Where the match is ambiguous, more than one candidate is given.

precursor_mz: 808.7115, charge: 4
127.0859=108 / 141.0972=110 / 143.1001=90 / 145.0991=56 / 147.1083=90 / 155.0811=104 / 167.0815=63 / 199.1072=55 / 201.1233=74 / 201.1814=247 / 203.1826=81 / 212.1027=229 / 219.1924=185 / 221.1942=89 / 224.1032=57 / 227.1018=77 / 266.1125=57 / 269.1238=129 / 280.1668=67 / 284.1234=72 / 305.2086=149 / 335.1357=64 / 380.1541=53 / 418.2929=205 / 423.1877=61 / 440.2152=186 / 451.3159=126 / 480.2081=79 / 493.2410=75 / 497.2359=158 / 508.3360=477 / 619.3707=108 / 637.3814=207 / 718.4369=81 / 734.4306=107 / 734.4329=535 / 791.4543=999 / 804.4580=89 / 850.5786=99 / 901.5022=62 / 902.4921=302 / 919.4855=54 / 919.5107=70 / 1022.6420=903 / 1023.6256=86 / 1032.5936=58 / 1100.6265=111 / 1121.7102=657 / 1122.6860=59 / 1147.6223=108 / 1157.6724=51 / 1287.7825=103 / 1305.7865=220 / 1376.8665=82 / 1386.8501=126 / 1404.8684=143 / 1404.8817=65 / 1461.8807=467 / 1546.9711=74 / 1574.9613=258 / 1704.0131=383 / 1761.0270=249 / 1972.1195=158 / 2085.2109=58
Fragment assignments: 451.3159 is y1, 508.3360 is y2, 637.3814 is y3, 734.4329 is y4, 791.4543 is y5, 919.5107 is y6, 1032.5936 is y7, 1147.6223 is y8, 418.2929 is b1, 1022.6420 is b4, 1121.7102 is b5, 1305.7865 is b7, 1404.8684 is b8, 1461.8807 is b9, 1574.9613 is b10, 1704.0131 is b11, 1761.0270 is b12, 1972.1195 is b14, 2085.2109 is b15, 1100.6265 is b16²⁺, 619.3707 is y3-H2O, 901.5022 is y6-H2O, 902.4921 is y6-NH3, 1287.7825 is b7-H2O, 1386.8501 is b8-H2O, 1376.8665 is a8, 1546.9711 is a10, 804.4580 is parent-NH3⁴⁺, 127.0859 is GP-CO internal, 155.0811 is GP internal, 199.1072 is PE-CO internal, 212.1027 is PN internal, 227.1018 is PE internal, 266.1125 is EGP-H2O internal, 269.1238 is GPN internal, 284.1234 is EGP internal, 440.2152 is PNID internal, 305.2086 is tag ion
Best candidate: (+304.21)-IK(+304.21)GDVPSVGLEGPNIDLQGPEGK(+304.21) 0.99
Chemical formula: C122[13C]21H239N36[15N]3O44; Theoretical neutral mass: 3230.8279 Da; Backbone bonds with an ion: 18 of 22; Protein: AHNAK nucleoprotein (Ahnak, E9Q616); Protein's organism: Mus musculus; Residues whose order the peaks leave open: K2-D4, P6-S7, P13-N14

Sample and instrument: Organism: Mus musculus. Sample details: material: cultured fibroblast cells; time: 24 h treatment; medium: DMEM with 10% fetal bovine serum; mixed in run: normal NIH-3T3 and Ras-transformed NIH-3T3 cells treated with vehicle (DMSO), geldanamycin, PU-H71 or pochoxime A. The protease here was trypsin. Data were collected on TripleTOF 5600.